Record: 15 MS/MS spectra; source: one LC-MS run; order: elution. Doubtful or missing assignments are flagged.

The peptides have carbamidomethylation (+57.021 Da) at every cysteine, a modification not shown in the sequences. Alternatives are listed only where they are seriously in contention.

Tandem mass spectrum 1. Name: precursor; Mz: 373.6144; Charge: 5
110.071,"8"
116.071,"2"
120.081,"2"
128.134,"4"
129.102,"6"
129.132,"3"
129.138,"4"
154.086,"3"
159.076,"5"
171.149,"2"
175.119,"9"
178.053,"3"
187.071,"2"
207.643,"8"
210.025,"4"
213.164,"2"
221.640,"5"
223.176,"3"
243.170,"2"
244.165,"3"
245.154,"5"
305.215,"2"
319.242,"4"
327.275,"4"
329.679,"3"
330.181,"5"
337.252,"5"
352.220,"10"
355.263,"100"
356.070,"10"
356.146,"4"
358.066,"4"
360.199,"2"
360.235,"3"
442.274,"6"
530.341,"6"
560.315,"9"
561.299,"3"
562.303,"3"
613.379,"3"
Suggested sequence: no reliable match

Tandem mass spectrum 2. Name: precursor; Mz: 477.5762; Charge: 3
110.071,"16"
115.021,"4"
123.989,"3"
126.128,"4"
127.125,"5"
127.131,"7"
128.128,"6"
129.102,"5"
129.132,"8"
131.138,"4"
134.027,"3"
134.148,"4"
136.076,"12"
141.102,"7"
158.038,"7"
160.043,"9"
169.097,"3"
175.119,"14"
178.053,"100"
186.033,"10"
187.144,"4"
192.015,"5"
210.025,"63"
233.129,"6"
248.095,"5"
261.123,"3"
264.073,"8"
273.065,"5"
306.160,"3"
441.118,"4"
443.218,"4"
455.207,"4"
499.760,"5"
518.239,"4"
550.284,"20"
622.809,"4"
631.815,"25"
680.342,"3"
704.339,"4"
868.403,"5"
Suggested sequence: APYTIENSSHRR (very strong)
Theoretical neutral mass: 1429.7062 Da | Backbone bonds with an ion: 6 of 11 | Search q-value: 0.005 | Residues the ladder does not order: E6-R11
Fragment annotation: y1 = 175.12 | y7++ = 443.22 | y8++ = 499.76 | y9++ = 550.28 | y10++ = 631.82 | y11++ = 680.34 | b2 = 169.10 | y7-NH3 = 868.40 | y10-H2O++ = 622.81 | a2 = 141.10 | immonium H = 110.07 | immonium Y = 136.08

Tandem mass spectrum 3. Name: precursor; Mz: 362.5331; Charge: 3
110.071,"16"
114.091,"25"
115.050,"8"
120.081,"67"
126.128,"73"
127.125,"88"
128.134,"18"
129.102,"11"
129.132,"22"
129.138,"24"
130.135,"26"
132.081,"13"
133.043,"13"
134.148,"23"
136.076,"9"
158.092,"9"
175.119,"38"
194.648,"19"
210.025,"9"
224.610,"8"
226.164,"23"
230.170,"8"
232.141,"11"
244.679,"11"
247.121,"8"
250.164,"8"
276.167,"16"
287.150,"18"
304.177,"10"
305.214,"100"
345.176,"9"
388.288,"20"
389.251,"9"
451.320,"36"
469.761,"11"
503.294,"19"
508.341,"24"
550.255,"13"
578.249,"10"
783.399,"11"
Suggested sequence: no confident match

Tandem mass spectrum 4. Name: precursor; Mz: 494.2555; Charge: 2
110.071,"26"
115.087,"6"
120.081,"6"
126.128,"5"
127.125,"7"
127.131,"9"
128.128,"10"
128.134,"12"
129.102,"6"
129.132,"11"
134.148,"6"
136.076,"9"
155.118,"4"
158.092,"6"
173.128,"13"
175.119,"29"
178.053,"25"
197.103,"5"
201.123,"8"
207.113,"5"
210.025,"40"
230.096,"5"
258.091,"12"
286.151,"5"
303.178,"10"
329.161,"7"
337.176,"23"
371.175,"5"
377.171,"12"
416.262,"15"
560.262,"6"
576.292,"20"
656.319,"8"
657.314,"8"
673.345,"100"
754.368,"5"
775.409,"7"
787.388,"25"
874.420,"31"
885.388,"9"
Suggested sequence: LSNPCIQR (very strong)
Theoretical neutral mass: 986.4967 Da | Backbone bonds with an ion: 7 of 7 | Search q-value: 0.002 | Residues the ladder does not order: none
Fragment annotation: y1 = 175.12 | y2 = 303.18 | y3 = 416.26 | y4 = 576.29 | y5 = 673.35 | y5++ = 337.18 | y6 = 787.39 | y7 = 874.42 | b2 = 201.12 | y1-NH3 = 158.09 | y2-NH3 = 286.15 | y5-NH3 = 656.32 | a2 = 173.13 | int. PC-CO = 230.10 | int. PC = 258.09 | int. PCI = 371.18

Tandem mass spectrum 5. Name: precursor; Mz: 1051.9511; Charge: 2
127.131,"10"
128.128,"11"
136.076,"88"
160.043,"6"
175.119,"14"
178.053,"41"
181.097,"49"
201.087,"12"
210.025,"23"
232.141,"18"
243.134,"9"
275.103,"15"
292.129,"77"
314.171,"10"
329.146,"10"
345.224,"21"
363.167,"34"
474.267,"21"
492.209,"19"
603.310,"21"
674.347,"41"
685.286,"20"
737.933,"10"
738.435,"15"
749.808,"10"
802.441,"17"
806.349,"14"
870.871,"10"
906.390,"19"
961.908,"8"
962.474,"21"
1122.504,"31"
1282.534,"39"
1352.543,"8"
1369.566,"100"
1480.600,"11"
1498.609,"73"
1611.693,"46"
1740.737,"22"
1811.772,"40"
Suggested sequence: YQAELESCCCKAEELGR (very strong)
Theoretical neutral mass: 2101.8867 Da | Backbone bonds with an ion: 15 of 16 | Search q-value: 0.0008 | Residues the ladder does not order: Y1-Q2
Fragment annotation: y1 = 175.12 | y2 = 232.14 | y3 = 345.22 | y4 = 474.27 | y5 = 603.31 | y6 = 674.35 | y7 = 802.44 | y8 = 962.47 | y9 = 1122.50 | y10 = 1282.53 | y11 = 1369.57 | y11++ = 685.29 | y12 = 1498.61 | y12++ = 749.81 | y13 = 1611.69 | y13++ = 806.35 | y14 = 1740.74 | y14++ = 870.87 | y15 = 1811.77 | y15++ = 906.39 | b2 = 292.13 | b3 = 363.17 | b4 = 492.21 | y11-NH3 = 1352.54 | y12-H2O = 1480.60 | y16-NH3++ = 961.91 | b2-NH3 = 275.10 | int. AE = 201.09 | int. EL = 243.13 | int. AEL = 314.17 | int. QAE = 329.15 | immonium Y = 136.08

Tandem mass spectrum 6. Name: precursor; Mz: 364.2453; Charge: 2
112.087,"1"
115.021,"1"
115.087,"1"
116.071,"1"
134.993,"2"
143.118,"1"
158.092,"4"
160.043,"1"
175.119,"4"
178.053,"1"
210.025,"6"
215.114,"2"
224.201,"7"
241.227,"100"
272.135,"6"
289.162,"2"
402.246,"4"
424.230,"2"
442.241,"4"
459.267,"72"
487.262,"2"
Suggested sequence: LVLLGGR (moderate)
Fragment annotation: y1 = 175.12 | y3 = 289.16 | y4 = 402.25 | y1-NH3 = 158.09 | y2-NH3 = 215.11 | y3-NH3 = 272.14 | immonium R-NH3 = 112.09

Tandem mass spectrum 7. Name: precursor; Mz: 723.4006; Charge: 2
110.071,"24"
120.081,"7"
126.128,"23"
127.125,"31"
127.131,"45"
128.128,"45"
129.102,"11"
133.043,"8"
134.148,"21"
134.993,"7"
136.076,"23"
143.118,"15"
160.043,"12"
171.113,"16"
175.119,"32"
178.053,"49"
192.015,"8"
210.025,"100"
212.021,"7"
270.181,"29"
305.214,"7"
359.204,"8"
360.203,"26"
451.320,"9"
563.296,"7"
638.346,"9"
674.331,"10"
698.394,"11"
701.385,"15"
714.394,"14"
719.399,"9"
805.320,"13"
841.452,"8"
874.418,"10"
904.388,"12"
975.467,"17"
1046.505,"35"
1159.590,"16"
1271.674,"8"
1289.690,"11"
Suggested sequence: GIVIATGDRTVMGR (strong)
Theoretical neutral mass: 1444.7820 Da | Backbone bonds with an ion: 5 of 13 | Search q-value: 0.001 | Residues the ladder does not order: G1-I2, I4-D8, T10-G13
Fragment annotation: y1 = 175.12 | y5 = 563.30 | y6 = 719.40 | y12++ = 638.35 | b2 = 171.11 | b3 = 270.18 | b13 = 1271.67 | y6-H2O = 701.39 | y8-NH3 = 874.42 | y9-NH3 = 975.47 | y10-NH3 = 1046.51 | y11-NH3 = 1159.59 | a2 = 143.12 | precursor-H2O++ = 714.39

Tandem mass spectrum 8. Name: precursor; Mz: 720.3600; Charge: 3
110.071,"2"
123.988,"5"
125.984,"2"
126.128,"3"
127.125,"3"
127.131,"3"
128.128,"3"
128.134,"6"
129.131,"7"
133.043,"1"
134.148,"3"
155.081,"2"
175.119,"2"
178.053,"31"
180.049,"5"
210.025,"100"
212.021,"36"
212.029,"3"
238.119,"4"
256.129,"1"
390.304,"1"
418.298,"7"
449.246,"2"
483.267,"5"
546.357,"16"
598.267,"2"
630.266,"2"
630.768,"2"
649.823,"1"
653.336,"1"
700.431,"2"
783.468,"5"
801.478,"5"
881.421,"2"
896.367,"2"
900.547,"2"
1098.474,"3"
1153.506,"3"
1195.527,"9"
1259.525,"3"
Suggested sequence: unknown

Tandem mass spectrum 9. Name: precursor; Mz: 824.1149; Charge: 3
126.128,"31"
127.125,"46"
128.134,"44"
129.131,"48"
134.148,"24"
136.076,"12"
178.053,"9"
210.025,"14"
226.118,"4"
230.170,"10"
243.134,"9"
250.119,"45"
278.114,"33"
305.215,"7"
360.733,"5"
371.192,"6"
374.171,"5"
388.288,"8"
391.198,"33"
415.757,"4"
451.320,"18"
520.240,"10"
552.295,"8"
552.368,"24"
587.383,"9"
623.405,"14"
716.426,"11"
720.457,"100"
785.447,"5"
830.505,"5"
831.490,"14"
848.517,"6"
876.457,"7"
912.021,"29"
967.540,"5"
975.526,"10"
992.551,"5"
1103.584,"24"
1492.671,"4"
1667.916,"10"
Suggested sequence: unassigned

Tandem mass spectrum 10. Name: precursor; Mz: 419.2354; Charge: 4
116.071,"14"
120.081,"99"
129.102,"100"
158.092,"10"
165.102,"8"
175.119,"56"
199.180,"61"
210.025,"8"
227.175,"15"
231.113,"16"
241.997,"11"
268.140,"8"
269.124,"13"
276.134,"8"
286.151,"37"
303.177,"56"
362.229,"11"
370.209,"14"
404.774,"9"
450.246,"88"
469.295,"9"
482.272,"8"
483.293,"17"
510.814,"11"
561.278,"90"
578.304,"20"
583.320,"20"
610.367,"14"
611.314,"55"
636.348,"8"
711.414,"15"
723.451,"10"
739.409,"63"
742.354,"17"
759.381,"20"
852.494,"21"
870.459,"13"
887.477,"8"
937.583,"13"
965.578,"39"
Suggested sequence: LLKPRDLEMQFQR (very strong)
Theoretical neutral mass: 1672.9083 Da | Backbone bonds with an ion: 7 of 12 | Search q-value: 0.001 | Residues the ladder does not order: K3-D6, L7-E8
Fragment annotation: y1 = 175.12 | y2 = 303.18 | y3 = 450.25 | y4 = 578.30 | b2 = 227.18 | b6 = 723.45 | b6++ = 362.23 | b8 = 965.58 | b8++ = 483.29 | y1-NH3 = 158.09 | y2-NH3 = 286.15 | y4-NH3 = 561.28 | a2 = 199.18 | a8 = 937.58 | int. QF = 276.13 | int. PRDL = 482.27 | int. PRDLE = 611.31 | int. PRDLEM = 742.35 | immonium F = 120.08

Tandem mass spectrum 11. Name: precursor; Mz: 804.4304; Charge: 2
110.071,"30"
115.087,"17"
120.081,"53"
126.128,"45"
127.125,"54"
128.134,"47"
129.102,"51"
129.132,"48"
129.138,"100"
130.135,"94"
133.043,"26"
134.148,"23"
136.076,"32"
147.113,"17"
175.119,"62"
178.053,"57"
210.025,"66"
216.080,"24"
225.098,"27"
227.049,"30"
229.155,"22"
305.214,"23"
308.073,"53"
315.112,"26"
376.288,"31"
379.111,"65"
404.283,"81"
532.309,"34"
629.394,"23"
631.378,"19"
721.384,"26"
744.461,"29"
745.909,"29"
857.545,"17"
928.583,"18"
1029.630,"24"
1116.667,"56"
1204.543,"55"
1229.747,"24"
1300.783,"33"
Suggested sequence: CM(ox)ALSTAILVGEAKK (very strong)
Theoretical neutral mass: 1606.8423 Da | Backbone bonds with an ion: 10 of 14 | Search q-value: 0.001 | Residues the ladder does not order: C1-M2, G11-K14
Fragment annotation: y1 = 147.11 | y5 = 532.31 | y6 = 631.38 | y7 = 744.46 | y8 = 857.55 | y9 = 928.58 | y10 = 1029.63 | y11 = 1116.67 | y12 = 1229.75 | y13 = 1300.78 | b2 = 308.07 | b3 = 379.11 | y1-H2O = 129.10 | b3-CH4SO = 315.11 | a1 = 133.04

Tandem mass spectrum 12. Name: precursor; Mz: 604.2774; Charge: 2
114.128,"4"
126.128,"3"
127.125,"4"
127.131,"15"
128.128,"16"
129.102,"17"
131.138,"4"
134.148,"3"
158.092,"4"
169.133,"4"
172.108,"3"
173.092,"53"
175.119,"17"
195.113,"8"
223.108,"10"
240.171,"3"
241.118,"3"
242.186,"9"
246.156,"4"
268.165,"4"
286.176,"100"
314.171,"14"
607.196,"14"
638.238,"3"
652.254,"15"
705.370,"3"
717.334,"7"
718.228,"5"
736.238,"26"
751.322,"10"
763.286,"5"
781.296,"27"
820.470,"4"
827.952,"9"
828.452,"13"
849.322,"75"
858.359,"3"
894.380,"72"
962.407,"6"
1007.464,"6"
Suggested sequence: not identified

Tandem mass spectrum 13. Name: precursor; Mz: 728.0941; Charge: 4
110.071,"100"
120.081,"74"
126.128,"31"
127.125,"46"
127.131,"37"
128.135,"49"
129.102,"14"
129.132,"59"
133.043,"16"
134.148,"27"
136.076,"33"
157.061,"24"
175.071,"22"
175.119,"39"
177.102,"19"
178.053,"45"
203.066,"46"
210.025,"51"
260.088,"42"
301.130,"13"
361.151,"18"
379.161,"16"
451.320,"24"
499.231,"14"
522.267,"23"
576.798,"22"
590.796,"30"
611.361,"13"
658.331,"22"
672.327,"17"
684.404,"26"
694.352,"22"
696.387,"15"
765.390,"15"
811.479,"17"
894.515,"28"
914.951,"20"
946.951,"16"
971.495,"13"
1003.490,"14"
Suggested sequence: SDGFPTYHLACVVDDHHM(ox)SISHVLR (weak)
Fragment annotation: y1 = 175.12 | y5 = 611.36 | y7 = 811.48 | b2 = 203.07 | b3 = 260.09 | y8-CH4SO = 894.52 | a2 = 175.07 | int. PTYH = 499.23 | immonium H = 110.07 | immonium F = 120.08 | immonium C(cam) = 133.04 | immonium Y = 136.08

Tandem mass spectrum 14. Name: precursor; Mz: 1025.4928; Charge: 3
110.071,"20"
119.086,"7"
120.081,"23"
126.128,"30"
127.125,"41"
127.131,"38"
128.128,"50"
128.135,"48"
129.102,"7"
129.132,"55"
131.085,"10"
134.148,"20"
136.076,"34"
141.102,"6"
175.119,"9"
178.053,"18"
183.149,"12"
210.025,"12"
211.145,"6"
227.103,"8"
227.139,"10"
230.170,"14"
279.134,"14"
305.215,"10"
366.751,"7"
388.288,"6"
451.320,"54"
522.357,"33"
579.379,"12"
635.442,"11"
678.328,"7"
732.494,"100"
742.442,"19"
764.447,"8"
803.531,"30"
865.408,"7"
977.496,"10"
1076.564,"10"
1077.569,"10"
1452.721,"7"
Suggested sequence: QNPGM(ox)PCRLFLYEPAGTETFSVESISK (weak)
Fragment annotation: y13++ = 678.33 | y14 = 1452.72 | y1-H2O = 129.10 | immonium F = 120.08 | immonium Y = 136.08

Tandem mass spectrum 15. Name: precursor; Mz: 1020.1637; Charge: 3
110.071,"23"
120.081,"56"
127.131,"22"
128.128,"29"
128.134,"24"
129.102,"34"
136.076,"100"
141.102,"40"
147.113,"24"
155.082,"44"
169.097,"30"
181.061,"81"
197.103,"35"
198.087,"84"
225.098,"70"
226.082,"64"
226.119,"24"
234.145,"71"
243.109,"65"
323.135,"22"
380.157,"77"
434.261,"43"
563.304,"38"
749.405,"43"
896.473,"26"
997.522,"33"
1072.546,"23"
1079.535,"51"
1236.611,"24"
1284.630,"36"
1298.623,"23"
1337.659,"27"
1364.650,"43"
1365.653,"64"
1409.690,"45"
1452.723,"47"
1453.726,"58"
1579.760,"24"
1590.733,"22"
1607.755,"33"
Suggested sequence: QNPGMPCRLFLYEPAGTETFSVESISK (strong)
Theoretical neutral mass: 3057.4576 Da | Backbone bonds with an ion: 10 of 26 | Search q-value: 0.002 | Residues the ladder does not order: Q1-N2, P3-E13, P14-A15, G16-E18, S21-V22, S24-I25
Fragment annotation: y1 = 147.11 | y2 = 234.15 | y4 = 434.26 | y5 = 563.30 | y7 = 749.41 | y8 = 896.47 | y9 = 997.52 | y12 = 1284.63 | y14 = 1452.72 | b2 = 243.11 | y1-H2O = 129.10 | y13-H2O = 1337.66 | b2-H2O = 225.10 | b2-NH3 = 226.08 | b3-NH3 = 323.14 | b4-NH3 = 380.16 | int. PA-CO = 141.10 | int. PG = 155.08 | int. PA = 169.10 | int. PAG = 226.12 | immonium F = 120.08 | immonium Y = 136.08 | y14 13C = 1453.73

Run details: The study covers Acyrthosiphon pisum and Mus musculus. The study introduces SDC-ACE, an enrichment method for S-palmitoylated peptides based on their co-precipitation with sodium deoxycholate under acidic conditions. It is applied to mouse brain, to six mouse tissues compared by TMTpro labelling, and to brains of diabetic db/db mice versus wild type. Carbonate membrane enrichment, NEM blocking of free cysteines, Lys-C/trypsin digestion, TMTpro labelling, SDC acid precipitation, DTT de-palmitoylation and iodoacetamide alkylation, high-pH RP fractionation into 20 fractions; nanoLC C18, Orbitrap Exploris 480, HCD. The sample: material: tissue membrane protein fraction (pooled TMT mix of six tissues); tmt channels: kidney, heart, brain, liver, brown adipose tissue, white adipose tissue (2 replicates each), tissue mixture; extract: SDC-ACE enriched de-palmitoylated peptides; method: TMTpro labelling, high pH RP fractionation, Orbitrap Exploris 480, HCD; fraction: high pH fraction 02. Protease: trypsin. The technique used to fragment the peptides was HCD.